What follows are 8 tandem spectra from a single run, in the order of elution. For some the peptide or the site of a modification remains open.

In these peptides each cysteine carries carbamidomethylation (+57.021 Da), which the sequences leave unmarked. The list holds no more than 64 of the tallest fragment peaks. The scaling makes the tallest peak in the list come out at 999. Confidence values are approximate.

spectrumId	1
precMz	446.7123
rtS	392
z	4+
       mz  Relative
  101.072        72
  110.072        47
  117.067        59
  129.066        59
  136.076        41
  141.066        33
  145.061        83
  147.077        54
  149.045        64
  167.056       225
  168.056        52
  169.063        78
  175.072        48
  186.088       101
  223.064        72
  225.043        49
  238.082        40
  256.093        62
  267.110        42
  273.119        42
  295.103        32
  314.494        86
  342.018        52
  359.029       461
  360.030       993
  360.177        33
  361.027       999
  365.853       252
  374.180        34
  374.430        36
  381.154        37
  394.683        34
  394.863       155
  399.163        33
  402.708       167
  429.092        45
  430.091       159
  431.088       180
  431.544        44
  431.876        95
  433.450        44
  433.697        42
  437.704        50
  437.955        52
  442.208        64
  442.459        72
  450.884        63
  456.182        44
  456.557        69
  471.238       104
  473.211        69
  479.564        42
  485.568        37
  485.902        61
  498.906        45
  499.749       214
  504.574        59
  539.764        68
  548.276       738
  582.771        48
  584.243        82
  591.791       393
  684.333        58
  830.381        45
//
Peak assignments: y8(2+) 402.708, y9(2+) 471.238, y9(3+) 314.494, y10(2+) 499.749, y11(2+) 548.276, y11(3+) 365.853, y12(2+) 591.791, y12(3+) 394.863, y14(2+) 684.333, y14(3+) 456.557, y15(3+) 485.568, y16(3+) 504.574, b2 186.088, b3 273.119, y11-17(2+) 539.764, b2-17 169.063, b3-17 256.093, b5-18 399.163, b6-18 456.182, b7-18 584.243, a1 101.072, precursor-18(4+) 442.208, precursor-17(4+) 442.459, Imm-H 110.072, y15(3+) isotope 485.902
Candidate: QGSGSGQSPGHGQRGSGSR
Confidence: 0.99
Elemental formula: C67H110N30O28; Error: +5.3 ppm; Organism: Homo sapiens

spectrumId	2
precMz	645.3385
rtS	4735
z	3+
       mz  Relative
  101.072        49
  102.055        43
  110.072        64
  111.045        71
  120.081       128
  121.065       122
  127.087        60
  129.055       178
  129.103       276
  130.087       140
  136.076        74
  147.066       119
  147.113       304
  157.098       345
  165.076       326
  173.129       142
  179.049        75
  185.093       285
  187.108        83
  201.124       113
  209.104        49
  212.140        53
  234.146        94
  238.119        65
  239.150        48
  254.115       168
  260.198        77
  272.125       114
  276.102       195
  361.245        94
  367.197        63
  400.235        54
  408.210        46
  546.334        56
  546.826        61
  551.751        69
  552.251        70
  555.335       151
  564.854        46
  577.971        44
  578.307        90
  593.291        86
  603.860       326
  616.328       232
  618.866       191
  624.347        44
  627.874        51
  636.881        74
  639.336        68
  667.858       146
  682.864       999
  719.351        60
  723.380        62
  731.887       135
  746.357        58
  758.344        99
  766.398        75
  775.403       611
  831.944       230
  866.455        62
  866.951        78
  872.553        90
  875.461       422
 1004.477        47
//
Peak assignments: y1 147.113, y2 234.146, y4 408.210, y6 593.291, y12(2+) 624.347, y13(2+) 667.858, y14(2+) 731.887, y15(2+) 775.403, y16(2+) 831.944, y17(2+) 875.461, y18(3+) 616.328, b2 185.093, b3 272.125, y1-18 129.103, y1-17 130.087, y14-17(2+) 723.380, y15-18(2+) 766.398, y17-18(2+) 866.455, y17-17(2+) 866.951, b3-18 254.115, b4-18 367.197, a2 157.098, precursor-18(3+) 639.336, int SL-28 173.129, int SL 201.124, Imm-Q 101.072
Candidate: SPSLSQSQASRVLGQSSSK
Confidence: 0.99
Elemental formula: C78H136N26O31; Error: +3.7 ppm; Organism: Homo sapiens

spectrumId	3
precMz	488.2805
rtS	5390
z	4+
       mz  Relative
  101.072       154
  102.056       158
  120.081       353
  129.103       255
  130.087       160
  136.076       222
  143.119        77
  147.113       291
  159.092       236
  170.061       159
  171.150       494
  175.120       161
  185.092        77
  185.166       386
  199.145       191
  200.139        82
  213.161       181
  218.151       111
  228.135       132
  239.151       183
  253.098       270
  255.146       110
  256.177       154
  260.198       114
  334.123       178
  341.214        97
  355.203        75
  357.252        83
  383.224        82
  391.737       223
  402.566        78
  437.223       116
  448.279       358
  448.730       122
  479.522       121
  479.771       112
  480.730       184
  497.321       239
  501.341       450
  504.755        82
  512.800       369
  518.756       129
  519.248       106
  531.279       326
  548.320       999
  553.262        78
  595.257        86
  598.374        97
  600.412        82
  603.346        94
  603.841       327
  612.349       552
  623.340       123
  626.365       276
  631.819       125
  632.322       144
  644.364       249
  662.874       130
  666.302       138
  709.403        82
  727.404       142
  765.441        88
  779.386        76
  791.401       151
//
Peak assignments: y1 175.120, y7(2+) 391.737, y8(2+) 448.279, y9(2+) 512.800, y10(2+) 548.320, y11(2+) 612.349, y12(2+) 662.874, b2 256.177, b4 497.321, b5 626.365, y2-17 255.146, y4-17(2+) 228.135, y7-17 765.441, y7-17(2+) 383.224, y11-18(2+) 603.346, y11-17(2+) 603.841, b2-17 239.151, b6-18 709.403, b6-18(2+) 355.203, a5 598.374, Imm-Q 101.072, Imm-E 102.056
Candidate: VRIQETQAELPRGSIPR
Confidence: 0.99
Elemental formula: C83H144N28O26; Error: +6.3 ppm; Organism: Homo sapiens

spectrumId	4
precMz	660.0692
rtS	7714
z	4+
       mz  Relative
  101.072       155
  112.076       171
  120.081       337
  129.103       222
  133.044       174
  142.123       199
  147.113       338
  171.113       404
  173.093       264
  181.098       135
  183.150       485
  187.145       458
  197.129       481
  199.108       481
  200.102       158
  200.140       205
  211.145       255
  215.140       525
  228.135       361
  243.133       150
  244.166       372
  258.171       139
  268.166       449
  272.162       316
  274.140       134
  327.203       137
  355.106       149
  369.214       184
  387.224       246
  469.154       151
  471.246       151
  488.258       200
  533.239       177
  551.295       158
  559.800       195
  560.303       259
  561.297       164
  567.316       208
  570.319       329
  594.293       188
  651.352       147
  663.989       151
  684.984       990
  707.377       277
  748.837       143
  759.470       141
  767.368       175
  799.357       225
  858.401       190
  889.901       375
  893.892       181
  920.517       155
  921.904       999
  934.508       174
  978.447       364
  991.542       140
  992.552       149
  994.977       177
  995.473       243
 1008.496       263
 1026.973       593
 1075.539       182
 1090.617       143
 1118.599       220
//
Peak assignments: y1 147.113, y4 551.295, y12(2+) 748.837, y13(2+) 799.357, y13(3+) 533.239, y16(2+) 921.904, y17(2+) 978.447, y18(2+) 1026.973, y18(3+) 684.984, b2 215.140, b4 387.224, y1-18 129.103, y13-64(2+) 767.368, y16-64(2+) 889.901, y18-64(2+) 994.977, b2-18 197.129, b3-18 268.166, b4-18 369.214, b6-18 567.316, a2 187.145, int LG 171.113, int TA 173.093, int TP-18 181.098, int PL-28 183.150, int TP 199.108, int PL 211.145, int LGG 228.135, int TAT 274.140, Imm-Q 101.072, Imm-F 120.081, y18-64(2+) isotope 995.473
Candidate: LTATPTPLGGMTGFHMQTEDRTM(+15.99)K
Confidence: 0.55
Lower-ranked matches: LTATPTPLGGMTGFHM(+15.99)QTEDRTMK (confidence 0.35)
Organism: Homo sapiens

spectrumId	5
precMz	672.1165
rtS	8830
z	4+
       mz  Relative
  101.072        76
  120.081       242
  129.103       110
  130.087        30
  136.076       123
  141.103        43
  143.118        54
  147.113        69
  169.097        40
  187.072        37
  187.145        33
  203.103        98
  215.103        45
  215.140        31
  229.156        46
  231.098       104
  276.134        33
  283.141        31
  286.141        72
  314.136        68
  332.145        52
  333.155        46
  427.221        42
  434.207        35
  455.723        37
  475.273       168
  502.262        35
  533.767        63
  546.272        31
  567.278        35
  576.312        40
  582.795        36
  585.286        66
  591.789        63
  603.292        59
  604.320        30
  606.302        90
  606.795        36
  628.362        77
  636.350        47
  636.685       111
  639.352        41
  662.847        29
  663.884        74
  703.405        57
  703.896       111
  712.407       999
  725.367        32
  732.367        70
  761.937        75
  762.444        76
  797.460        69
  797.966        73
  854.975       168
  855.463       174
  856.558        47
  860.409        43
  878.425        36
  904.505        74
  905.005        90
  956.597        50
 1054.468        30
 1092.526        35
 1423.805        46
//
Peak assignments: y1 147.113, y8 956.597, y11(2+) 628.362, y12(2+) 663.884, y13 1423.805, y13(2+) 712.407, y13(3+) 475.273, y14(2+) 761.937, y15(2+) 797.460, y16(2+) 854.975, y17(2+) 904.505, b2 231.098, b3 332.145, b5 546.272, b6 603.292, b8 878.425, b10 1092.526, y1-18 129.103, y1-17 130.087, y13-18(2+) 703.405, y13-17(2+) 703.896, b3-18 314.136, b4-18 427.221, b6-18 585.286, b7-18 732.367, b8-18 860.409, a2 203.103, int PA-28 141.103, int PA 169.097, int DA 187.072, int TI-28 187.145, int VD 215.103, int TI 215.140, int FQ 276.134, int PAN 283.141, int VDA 286.141, int GFQ 333.155, int TGFQ 434.207, Imm-Q 101.072, Imm-F 120.081, y14(2+) isotope 762.444, y15(2+) isotope 797.966, y17(2+) isotope 905.005
Candidate: TETITGFQVDAVPANGQTPIQRTIK
Confidence: 0.99
Elemental formula: C117H193N33O39; Error: +8.8 ppm; Organism: Homo sapiens

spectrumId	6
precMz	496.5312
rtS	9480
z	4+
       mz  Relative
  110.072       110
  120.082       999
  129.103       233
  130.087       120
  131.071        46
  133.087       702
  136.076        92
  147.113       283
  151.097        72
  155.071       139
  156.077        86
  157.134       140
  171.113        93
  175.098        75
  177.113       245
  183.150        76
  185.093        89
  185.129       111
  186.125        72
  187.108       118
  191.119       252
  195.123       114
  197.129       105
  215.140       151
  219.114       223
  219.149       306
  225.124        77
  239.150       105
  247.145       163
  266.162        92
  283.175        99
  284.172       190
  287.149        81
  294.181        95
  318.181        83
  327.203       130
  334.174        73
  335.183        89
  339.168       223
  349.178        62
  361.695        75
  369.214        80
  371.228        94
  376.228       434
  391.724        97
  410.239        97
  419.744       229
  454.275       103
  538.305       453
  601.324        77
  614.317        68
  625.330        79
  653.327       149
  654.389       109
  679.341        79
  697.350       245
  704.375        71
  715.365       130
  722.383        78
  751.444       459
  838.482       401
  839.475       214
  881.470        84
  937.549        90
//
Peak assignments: y1 147.113, y2 284.172, y4 454.275, y6 654.389, y7 751.444, y7(2+) 376.228, y8 838.482, y8(2+) 419.744, y9 937.549, b7 614.317, b8 715.365, y1-18 129.103, y1-17 130.087, y2-18 266.162, b3-18 294.181, b8-18 697.350, b10-18 881.470, a2 171.113, int AFV 318.181, int FVS 334.174, int PSLA 369.214, int SLAV 371.228, Imm-H 110.072, Imm-F 120.082
Candidate: TPLSTGGTLAFVSPSLAVHK
Confidence: 0.90
Elemental formula: C90H147N23O27; Error: +6.1 ppm; Organism: Homo sapiens

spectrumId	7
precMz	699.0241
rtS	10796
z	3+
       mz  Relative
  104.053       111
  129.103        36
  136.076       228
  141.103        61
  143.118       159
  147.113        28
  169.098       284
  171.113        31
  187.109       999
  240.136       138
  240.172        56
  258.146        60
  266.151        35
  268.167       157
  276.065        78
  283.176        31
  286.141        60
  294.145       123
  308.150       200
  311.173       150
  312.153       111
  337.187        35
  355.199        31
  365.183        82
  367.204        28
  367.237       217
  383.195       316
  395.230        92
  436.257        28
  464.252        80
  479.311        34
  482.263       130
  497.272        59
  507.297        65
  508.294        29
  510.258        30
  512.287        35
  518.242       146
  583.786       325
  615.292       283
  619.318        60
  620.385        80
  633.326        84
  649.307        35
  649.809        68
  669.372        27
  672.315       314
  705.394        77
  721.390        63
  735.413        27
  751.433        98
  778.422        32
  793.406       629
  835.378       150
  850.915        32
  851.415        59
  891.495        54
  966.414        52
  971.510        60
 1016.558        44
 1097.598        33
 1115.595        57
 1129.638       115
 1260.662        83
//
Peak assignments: y1 147.113, y5 518.242, y6 615.292, y6(2+) 308.150, y7 672.315, y8 835.378, y9 966.414, y15(2+) 793.406, y16(2+) 850.915, b4 395.230, b5 510.258, b10 1016.558, b11 1129.638, b12 1260.662, y1-18 129.103, y2-17 187.109, a4 367.237, a5 482.263, int IG-28 143.118, int IG 171.113, int GID 286.141, int GIDP 383.195, int PPRGVL 620.385, Imm-M 104.053, Imm-Y 136.076, y16(2+) isotope 851.415
Candidate: (-17.03)-QIGIDPPRGVLMYGPPGCGK
Confidence: 0.90
Elemental formula: C93H147N25O26S2; Error: +5.4 ppm; Organism: Homo sapiens

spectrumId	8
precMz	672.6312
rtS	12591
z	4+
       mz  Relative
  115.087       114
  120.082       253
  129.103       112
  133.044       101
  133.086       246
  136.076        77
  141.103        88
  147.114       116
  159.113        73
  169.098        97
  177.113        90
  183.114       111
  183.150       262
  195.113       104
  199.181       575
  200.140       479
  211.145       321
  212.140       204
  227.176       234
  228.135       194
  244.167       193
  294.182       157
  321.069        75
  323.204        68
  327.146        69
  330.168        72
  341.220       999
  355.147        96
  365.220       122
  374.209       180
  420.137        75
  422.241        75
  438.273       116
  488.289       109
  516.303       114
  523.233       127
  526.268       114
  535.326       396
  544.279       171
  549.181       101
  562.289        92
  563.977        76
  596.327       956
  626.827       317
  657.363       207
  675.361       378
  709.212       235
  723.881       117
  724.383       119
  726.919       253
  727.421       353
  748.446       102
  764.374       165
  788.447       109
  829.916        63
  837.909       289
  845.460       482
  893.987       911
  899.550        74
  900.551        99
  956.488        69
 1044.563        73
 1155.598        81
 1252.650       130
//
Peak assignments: y1 147.114, y2 244.167, y3 341.220, y4 438.273, y5 535.326, y14(2+) 845.460, y14(3+) 563.977, y15(2+) 893.987, y15(3+) 596.327, y18(2+) 1044.563, b2 227.176, y1-18 129.103, a2 199.181, int IP-28 183.150, int PP 195.113, int IP 211.145, int PLY 374.209, int PLYST 562.289, Imm-F 120.082, Imm-Y 136.076
Candidate: IIPLYSTLPPQQQQRIFEPPPPK
Confidence: 0.90
Elemental formula: C127H199N31O33; Error: +4.1 ppm; Organism: Homo sapiens
Likely also present: CCVECPPCPAPPVAGPSVFLFPPK/4 at m/z 671.57, with b2 321.069, b3 420.137, y4 488.289, b4 549.181, b5 709.212, y6 748.446

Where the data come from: The sample originates from Homo sapiens. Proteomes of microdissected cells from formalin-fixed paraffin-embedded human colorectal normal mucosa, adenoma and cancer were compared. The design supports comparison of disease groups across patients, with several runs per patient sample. Recorded for this sample: material: colorectal tissue, microdissected cells (FFPE); clinical group: cancer. The proteins had been digested by trypsin. Precursor fragmentation: HCD.